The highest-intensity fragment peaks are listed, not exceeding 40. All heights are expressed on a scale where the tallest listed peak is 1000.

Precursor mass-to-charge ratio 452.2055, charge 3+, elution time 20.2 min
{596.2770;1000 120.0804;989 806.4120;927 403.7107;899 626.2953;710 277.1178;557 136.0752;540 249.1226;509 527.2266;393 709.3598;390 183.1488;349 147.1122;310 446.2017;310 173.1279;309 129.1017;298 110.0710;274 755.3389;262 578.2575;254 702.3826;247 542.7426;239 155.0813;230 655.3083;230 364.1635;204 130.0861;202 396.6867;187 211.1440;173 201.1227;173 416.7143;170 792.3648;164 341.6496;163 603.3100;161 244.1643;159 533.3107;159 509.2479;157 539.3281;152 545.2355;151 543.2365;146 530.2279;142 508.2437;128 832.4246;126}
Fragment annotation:
147.1122  y1 +K
508.2437  y4 +ETM
655.3083  y5 +F
792.3648  y6 +H
396.6867  y6^2
542.7426  y8^2 +YE
578.2575  y9^2 +A
129.1017  y1-H2O
130.0861  y1-NH3
545.2355  b5-H2O
341.6496  b6-H2O^2
530.2279  b9-H2O^2
446.2017  prec-H2O^3
110.0710  imm. H
120.0804  imm. F
136.0752  imm. Y
What it could be:
1) QAAYEHFETMK	0.99
Molecular formula: C60H87N15O19S; Calculated mass: 1353.6023 Da; Bonds covered: 6 of 10; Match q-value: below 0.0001; Protein: Vinculin (VCL, P18206); Location: 689-699; Protein's organism: Homo sapiens; Precursor neutral mass: 1353.595 Da; Termini: one end was not made by the enzyme; Order not fixed by the main ion series: Q1-A2, Y4-E5, E8-M10

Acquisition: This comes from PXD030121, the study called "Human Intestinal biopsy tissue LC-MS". Biological source: Homo sapiens. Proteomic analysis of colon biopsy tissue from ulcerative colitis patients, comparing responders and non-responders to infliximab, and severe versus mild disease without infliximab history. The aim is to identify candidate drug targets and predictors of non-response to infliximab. Recorded for this sample: material: colon biopsy tissue; clinical group: severe ulcerative colitis; treatment: none (no infliximab history). Digestion: trypsin. The fragmentation method was HCD, and the measurements were made on Orbitrap Exploris 480.